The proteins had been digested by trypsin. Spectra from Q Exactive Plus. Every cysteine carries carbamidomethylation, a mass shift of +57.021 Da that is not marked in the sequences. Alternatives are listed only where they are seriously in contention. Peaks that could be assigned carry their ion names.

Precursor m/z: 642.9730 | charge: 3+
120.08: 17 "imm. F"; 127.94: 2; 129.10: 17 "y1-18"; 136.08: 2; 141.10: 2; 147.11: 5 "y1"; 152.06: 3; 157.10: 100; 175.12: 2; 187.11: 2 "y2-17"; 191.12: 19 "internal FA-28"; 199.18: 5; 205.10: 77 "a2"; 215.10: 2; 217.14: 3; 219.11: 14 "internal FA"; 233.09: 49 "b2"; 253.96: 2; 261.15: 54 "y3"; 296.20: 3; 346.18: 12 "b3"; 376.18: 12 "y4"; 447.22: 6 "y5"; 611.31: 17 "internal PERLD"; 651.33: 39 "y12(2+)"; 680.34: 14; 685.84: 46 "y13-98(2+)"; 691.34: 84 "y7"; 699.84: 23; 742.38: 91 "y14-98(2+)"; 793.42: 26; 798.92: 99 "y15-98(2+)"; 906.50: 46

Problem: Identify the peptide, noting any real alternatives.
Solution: TMIIS[Phospho]PERLDPFADGGK
Reliability: 99%

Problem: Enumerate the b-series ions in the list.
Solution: b2 and b3.

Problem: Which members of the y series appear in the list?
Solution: y1, y3, y4, y5, y7 and y12.